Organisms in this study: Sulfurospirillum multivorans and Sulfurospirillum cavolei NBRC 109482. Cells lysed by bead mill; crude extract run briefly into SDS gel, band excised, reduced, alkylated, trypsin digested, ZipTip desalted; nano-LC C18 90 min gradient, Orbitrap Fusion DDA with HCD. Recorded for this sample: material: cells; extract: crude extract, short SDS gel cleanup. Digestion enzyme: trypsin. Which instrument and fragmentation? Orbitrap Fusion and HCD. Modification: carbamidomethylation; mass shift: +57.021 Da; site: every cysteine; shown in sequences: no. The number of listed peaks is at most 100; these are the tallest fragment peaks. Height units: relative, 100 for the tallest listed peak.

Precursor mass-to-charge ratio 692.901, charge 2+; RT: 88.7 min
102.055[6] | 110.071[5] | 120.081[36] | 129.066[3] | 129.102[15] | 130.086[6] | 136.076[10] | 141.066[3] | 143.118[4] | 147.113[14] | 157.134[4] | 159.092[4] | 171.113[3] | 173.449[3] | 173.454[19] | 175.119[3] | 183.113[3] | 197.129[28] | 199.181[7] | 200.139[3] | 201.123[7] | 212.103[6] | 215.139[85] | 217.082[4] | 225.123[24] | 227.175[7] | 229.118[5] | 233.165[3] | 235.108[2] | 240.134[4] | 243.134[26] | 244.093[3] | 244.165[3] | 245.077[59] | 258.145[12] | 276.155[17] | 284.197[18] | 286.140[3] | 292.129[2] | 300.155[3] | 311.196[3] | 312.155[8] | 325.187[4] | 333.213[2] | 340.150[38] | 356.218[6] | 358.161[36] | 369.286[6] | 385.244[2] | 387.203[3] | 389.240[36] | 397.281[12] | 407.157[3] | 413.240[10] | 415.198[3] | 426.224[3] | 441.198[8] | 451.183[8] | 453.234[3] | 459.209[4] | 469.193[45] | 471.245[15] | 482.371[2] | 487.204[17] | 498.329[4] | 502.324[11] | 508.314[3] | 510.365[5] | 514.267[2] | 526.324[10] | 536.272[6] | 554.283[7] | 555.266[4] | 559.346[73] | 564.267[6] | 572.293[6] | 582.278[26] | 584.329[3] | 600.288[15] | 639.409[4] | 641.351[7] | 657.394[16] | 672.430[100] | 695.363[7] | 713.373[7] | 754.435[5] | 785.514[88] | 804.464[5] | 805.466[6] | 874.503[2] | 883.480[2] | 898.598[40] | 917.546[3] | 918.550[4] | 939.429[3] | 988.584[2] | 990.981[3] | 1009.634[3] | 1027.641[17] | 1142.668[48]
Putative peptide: ELDELIIGILEK, firm, 99%
PTMs: none | Elemental formula: C63H109N13O21 | Explained intensity: 76% | Backbone bonds with an ion: 10 of 11 | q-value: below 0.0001 | Source protein: D-lactate dehydrogenase (cytochrome) (SMUL_0787, A0AA86DYV9) | Taxon: Sulfurospirillum multivorans | Observed mass: 1383.787 Da | Order not fixed by the main ion series: E1-L2
Peak labels: 102.06 is a(1); 129.10 is y(1)-H2O; 130.09 is y(1)-NH3; 143.12 is int IG-CO; 147.11 is y(1); 171.11 is int IG; 199.18 is int LI-CO; 201.12 is int LD-CO; 215.14 is a(2); 217.08 is int DE-CO; 225.12 is b(2)-H2O; 227.18 is int LI; 229.12 is int LD; 243.13 is b(2); 245.08 is int DE; 258.15 is y(2)-H2O; 276.16 is y(2); 284.20 is int IIG; 340.15 is b(3)-H2O; 356.22 is int ELI; 358.16 is b(3); 389.24 is y(3); 397.28 is int LIIG; 413.24 is int GILE; 459.21 is a(4); 469.19 is b(4)-H2O; 471.25 is int LDEL; 487.20 is b(4); 502.32 is y(4); 559.35 is y(5); 572.29 is a(5); 582.28 is b(5)-H2O; 600.29 is b(5); 672.43 is y(6); 695.36 is b(6)-H2O; 713.37 is b(6); 785.51 is y(7); 883.48 is b(8); 898.60 is y(8); 1009.63 is y(9)-H2O; 1027.64 is y(9); 1142.67 is y(10)